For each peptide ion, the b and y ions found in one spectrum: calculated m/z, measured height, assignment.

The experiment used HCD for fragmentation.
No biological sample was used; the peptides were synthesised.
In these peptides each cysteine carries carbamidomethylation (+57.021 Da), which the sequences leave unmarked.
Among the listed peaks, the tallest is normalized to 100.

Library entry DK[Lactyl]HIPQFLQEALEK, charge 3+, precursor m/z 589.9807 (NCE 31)
147.113 | 16 y(1)
195.123 | 100 y(3)^2+
276.155 | 5 y(2)
316.150 | 4 b(2)
332.177 | 15 b(5)^2+
389.239 | 13 y(3)
396.206 | 9 b(6)^2+
453.209 | 22 b(3)
460.277 | 19 y(4)
469.740 | 6 b(7)^2+
526.282 | 2 b(8)^2+
553.298 | 6 y(9)^2+
566.293 | 39 b(4)
601.824 | 2 y(10)^2+
654.833 | 2 b(10)^2+
717.378 | 35 y(6)
726.896 | 2 y(12)^2+
791.405 | 29 b(6)
811.415 | 1 b(13)^2+
830.462 | 26 y(7)
938.473 | 17 b(7)
977.530 | 15 y(8)
1051.557 | 2 b(8)
1202.642 | 2 y(10)

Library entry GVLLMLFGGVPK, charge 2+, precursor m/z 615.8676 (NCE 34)
147.113 | 11 y(1)
157.097 | 27 b(2)
244.166 | 100 y(2)
270.181 | 69 b(3)
343.234 | 7 y(3)
359.218 | 2 y(7)^2+
383.265 | 10 b(4)
400.255 | 6 y(4)
457.277 | 20 y(5)
514.306 | 4 b(5)
587.357 | 3 y(11)^2+
604.345 | 33 y(6)
717.429 | 35 y(7)
848.470 | 61 y(8)
961.554 | 28 y(9)
1074.638 | 8 y(10)

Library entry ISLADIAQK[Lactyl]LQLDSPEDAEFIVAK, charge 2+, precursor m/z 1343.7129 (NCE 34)
147.113 | 29 y(1)
201.123 | 49 b(2)
218.150 | 46 y(2)
314.207 | 41 b(3)
317.218 | 67 y(3)
385.245 | 31 b(4)
430.302 | 36 y(4)
500.271 | 100 b(5)
577.371 | 43 y(5)
613.356 | 26 b(6)
684.393 | 16 b(7)
706.413 | 26 y(6)
741.414 | 12 b(13)^2+
777.451 | 37 y(7)
812.451 | 31 b(8)
892.477 | 14 y(8)
1012.567 | 41 b(9)
1118.573 | 64 y(10)
1125.651 | 11 b(10)
1205.605 | 63 y(11)
1253.710 | 7 b(11)
1320.632 | 49 y(12)
1433.716 | 37 y(13)
1561.774 | 21 y(14)
1674.859 | 36 y(15)
1874.975 | 11 y(16)